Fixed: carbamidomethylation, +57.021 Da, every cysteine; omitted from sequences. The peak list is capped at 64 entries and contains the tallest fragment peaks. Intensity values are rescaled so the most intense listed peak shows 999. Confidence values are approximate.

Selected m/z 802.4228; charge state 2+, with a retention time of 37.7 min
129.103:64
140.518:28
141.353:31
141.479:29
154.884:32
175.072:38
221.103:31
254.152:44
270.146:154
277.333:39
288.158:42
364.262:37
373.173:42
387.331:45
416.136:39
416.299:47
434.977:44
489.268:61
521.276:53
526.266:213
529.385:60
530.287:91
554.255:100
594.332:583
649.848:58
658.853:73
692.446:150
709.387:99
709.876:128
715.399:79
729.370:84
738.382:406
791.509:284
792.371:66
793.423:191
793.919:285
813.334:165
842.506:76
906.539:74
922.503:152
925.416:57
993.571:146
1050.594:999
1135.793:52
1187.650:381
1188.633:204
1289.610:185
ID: SSLEHGSDVYLLRK, confident
Molecular formula: C70H114N20O23
Theoretical neutral mass: 1602.8366 Da
Share of listed intensity explained: 67%
Organism: Homo sapiens
Stretches of unproven order: L12-R13
Peak annotations: 416.299 y3 | 529.385 y4 | 692.446 y5 | 791.509 y6 | 906.539 y7 | 993.571 y8 | 1050.594 y9 | 1187.650 y10 | 594.332 y10^2+ | 658.853 y11^2+ | 715.399 y12^2+ | 175.072 b2 | 288.158 b3 | 554.255 b5 | 813.334 b8 | 729.370 b13^2+ | 129.103 y1-H2O | 649.848 y11-H2O^2+ | 270.146 b3-H2O | 526.266 a5 | 793.423 prec-H2O^2+ | 793.919 prec-NH3^2+

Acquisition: The sample comes from Homo sapiens. Conditions of this sample: strain: U2OS; treatment: untreated; time: 0 h; extract: His10-SUMO-2 conjugate purification (denaturing). The peptides come from proteins digested with trypsin. Precursors were fragmented using HCD.